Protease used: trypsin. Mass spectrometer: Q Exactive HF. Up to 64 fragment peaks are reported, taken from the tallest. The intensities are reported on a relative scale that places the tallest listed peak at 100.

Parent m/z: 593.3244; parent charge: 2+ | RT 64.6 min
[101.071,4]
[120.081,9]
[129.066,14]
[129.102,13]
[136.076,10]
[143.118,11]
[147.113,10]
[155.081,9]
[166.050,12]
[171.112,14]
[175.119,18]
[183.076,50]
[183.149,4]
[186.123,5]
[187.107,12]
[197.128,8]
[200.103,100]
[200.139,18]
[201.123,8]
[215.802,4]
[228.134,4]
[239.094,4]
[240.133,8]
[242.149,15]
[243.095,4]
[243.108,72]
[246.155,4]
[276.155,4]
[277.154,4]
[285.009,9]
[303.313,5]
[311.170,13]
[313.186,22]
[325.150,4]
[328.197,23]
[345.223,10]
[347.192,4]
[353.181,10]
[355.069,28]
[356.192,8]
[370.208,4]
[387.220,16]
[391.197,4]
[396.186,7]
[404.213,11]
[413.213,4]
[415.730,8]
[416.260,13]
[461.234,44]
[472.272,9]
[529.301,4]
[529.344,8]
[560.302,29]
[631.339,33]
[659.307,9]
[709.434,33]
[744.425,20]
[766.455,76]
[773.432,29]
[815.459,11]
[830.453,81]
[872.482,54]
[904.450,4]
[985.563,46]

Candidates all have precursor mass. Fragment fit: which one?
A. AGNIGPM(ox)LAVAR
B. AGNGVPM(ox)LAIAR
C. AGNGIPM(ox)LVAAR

A, sequence AGNIGPM(ox)LAVAR. Matching b and y ions: 14 for A, 6 for B and 11 for C.

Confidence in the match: 99%
Marked peaks:
175.119  y1 +R
246.155  y2 +A
345.223  y3 +V
416.260  y4 +A
529.344  y5 +L
773.432  y7 +PM(ox)
387.220  y7++
830.453  y8 +G
415.730  y8++
472.272  y9++ +I
129.066  b2 +AG
243.108  b3 +N
356.192  b4 +I
413.213  b5 +G
328.197  y3-NH3
709.434  y7-CH4SO
766.455  y8-CH4SO
396.186  b5-NH3
101.071  a2
242.149  int. AVA
Probable co-eluting peptide: AQLGALAVGGAEK, 2+, precursor 592.84. Ions: y1 147.113, b2 200.103, y2 276.155, b3 313.186, y3 347.192, b4 370.208, y4 404.213, y5 461.234, y6 560.302, y7 631.339, y8 744.425, y9 815.459, y10 872.482, y11 985.563